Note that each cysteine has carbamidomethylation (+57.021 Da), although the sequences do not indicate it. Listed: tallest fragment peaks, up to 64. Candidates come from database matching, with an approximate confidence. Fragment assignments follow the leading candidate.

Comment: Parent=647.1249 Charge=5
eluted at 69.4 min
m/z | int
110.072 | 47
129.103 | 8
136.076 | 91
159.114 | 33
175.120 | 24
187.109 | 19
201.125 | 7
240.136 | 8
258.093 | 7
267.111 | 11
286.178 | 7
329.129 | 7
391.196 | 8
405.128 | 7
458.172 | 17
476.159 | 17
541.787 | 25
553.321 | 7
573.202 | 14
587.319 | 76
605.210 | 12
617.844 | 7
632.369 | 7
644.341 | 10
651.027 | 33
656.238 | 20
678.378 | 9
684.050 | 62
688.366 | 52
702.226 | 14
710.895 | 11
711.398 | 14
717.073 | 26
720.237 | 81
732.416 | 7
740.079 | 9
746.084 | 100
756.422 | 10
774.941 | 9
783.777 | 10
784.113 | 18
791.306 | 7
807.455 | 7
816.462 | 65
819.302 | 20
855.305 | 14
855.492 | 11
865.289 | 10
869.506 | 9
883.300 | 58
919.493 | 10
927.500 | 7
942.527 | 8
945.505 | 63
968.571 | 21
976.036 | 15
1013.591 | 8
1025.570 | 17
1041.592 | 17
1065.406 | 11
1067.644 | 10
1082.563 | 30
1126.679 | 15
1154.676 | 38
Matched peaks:
mz,ion
175.120,y1 +R
391.196,y3 +SE
587.319,y5 +PV
688.366,y6 +T
816.462,y7 +K
945.505,y8 +E
1082.563,y9 +H
541.787,y9(2+)
919.493,y15(2+)
976.036,y16(2+) +L
651.027,y16(3+)
1025.570,y17(2+) +V
684.050,y17(3+)
717.073,y18(3+) +V
746.084,y19(3+) +S
783.777,y20(3+) +L
405.128,b3 +M[Oxidation]PC
605.210,b5 +AE
720.237,b6 +D
883.300,b7 +Y
927.500,y8-H2O
656.238,b6-CH4SO
702.226,b6-H2O
819.302,b7-CH4SO
865.289,b7-H2O
1065.406,b9-H2O
855.305,a7
159.114,internal-SV-CO
187.109,internal-SV
201.125,internal-LS
258.093,internal-PC
267.111,internal-HE
286.178,internal-SVV
329.129,internal-PCA
458.172,internal-PCAE
573.202,internal-PCAED
110.072,imm(H)
136.076,imm(Y)
784.113,y20(3+) isotope
Peptide candidates: {"M[Oxidation]PCAEDYLSVVLNRLCVLHEKTPVSER": "98%"}
Modifications: oxidation on M1
Mass error: -0.2 ppm
Share of listed intensity explained: 80%
Bonds covered: 16 of 26
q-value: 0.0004
Protein: Albumin (ALB, A0A6J2DJK1)
Taxon: Zalophus californianus
Order taken from the database: M1-C3, A4-E5, N13-L18, P23-V24, S25-E26

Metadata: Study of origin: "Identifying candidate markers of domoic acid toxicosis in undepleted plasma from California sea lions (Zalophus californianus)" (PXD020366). The sample was taken from Zalophus californianus. Experimental condition: material: plasma, undepleted. For digestion, trypsin was used. Which instrument? Orbitrap Fusion Lumos.